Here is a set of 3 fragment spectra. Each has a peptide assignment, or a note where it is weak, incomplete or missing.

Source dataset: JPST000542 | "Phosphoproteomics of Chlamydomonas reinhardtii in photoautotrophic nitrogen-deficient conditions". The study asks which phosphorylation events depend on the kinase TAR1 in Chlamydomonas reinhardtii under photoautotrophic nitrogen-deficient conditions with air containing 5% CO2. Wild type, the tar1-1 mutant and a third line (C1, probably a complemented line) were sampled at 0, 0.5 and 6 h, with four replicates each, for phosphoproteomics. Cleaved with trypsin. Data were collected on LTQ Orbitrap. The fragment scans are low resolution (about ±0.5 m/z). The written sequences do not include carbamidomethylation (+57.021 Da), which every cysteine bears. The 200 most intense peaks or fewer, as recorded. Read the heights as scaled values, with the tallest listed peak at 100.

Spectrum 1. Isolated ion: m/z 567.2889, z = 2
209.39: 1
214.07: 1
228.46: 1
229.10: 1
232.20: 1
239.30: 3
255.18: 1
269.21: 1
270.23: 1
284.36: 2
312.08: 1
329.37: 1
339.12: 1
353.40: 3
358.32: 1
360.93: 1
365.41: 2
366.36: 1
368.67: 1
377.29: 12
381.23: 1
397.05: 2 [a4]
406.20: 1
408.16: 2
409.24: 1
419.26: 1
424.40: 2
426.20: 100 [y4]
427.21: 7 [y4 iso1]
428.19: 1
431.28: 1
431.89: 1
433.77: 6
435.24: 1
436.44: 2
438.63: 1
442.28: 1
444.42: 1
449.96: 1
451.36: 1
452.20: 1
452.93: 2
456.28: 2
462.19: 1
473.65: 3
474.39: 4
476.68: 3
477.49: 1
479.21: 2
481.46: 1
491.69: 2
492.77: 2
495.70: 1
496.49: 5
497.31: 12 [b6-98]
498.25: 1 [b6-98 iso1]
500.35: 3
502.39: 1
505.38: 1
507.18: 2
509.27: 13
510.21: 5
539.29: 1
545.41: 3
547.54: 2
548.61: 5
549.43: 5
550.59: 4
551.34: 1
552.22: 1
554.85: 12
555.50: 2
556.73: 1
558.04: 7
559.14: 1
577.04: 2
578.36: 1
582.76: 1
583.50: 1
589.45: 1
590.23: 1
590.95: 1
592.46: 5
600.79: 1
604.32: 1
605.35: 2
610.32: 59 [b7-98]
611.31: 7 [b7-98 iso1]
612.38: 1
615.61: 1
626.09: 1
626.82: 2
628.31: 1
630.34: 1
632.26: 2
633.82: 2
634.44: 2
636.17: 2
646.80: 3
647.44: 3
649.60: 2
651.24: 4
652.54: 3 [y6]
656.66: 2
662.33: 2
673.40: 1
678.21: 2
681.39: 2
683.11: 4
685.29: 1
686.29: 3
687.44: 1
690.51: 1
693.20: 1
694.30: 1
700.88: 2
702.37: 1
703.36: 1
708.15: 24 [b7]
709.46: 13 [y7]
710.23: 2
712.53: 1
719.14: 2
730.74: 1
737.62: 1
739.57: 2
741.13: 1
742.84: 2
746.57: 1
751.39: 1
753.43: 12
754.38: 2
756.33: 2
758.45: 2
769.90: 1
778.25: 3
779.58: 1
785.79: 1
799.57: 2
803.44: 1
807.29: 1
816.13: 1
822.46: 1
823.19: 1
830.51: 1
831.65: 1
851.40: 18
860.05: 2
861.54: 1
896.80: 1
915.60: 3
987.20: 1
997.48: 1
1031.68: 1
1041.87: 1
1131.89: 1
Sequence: S[Phospho]SGLGLLPPGR (75%); alternatively SS[Phospho]GLGLLPPGR (25%)
The doubt is over which residue is modified.

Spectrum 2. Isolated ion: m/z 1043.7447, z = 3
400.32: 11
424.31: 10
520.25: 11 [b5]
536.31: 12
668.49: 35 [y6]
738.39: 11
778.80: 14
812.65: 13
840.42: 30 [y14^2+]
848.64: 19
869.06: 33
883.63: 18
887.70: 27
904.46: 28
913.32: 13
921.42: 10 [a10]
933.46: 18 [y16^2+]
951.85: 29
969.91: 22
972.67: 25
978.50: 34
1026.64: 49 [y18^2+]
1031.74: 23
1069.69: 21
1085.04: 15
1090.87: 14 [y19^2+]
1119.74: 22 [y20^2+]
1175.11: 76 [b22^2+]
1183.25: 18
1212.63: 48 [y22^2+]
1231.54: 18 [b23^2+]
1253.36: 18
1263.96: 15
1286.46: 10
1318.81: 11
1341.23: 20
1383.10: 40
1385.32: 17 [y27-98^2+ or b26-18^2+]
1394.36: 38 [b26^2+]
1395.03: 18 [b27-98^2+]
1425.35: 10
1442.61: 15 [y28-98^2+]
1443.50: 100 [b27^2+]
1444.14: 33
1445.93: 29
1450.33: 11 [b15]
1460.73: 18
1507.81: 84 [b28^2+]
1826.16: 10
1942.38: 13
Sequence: FDGAEGEGEGEGEGEEDS[Phospho]DNEELPDLVKP (90%)
Calculated monoisotopic mass: 3128.2143 Da | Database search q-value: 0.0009

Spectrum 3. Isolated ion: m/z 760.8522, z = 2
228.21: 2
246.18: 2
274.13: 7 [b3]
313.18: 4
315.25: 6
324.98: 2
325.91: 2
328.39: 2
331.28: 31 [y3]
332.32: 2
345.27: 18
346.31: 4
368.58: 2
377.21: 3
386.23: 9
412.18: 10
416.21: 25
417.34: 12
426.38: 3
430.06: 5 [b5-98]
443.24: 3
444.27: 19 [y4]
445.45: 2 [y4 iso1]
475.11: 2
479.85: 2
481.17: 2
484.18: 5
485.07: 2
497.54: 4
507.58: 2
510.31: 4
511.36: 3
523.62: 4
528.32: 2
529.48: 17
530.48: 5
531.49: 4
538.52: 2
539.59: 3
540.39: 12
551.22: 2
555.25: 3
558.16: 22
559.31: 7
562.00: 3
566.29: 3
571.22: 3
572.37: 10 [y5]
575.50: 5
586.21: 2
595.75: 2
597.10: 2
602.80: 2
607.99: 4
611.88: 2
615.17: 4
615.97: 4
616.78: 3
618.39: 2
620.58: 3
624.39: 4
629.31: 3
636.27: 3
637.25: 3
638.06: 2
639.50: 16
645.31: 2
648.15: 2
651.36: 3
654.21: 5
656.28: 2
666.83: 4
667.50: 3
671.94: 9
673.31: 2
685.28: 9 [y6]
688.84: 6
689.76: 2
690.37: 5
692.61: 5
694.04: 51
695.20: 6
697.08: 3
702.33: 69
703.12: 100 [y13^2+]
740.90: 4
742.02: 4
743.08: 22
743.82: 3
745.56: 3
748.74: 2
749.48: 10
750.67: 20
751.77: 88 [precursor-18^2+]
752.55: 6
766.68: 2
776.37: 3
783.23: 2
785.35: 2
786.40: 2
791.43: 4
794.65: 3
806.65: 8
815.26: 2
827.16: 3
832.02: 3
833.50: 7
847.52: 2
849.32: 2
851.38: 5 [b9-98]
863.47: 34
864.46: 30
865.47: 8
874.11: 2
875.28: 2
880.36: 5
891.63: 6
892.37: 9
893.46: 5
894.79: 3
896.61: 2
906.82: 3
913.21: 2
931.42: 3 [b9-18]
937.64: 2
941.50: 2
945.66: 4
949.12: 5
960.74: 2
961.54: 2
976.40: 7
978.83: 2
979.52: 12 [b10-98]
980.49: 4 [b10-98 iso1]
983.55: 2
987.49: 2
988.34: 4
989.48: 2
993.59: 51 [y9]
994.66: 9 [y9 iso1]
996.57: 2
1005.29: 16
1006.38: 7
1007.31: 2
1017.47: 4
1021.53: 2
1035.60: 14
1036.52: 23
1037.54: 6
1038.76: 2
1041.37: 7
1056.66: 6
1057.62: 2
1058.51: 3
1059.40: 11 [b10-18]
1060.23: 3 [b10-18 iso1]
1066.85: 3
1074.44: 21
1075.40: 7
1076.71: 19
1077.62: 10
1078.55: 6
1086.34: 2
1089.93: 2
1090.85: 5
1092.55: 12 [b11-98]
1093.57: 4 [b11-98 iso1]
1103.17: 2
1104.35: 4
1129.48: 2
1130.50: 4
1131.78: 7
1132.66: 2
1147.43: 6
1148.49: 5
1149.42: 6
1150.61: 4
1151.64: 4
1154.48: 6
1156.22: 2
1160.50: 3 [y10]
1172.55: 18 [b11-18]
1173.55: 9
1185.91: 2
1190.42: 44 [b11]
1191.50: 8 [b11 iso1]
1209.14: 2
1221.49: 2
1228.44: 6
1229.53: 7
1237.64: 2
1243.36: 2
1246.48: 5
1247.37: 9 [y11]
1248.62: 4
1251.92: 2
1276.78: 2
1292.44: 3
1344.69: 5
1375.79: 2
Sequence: DGTSS[Phospho]PPNIQLPSK (65%); alternatively DGTS[Phospho]SPPNIQLPSK (35%)
The doubt is over which residue is modified.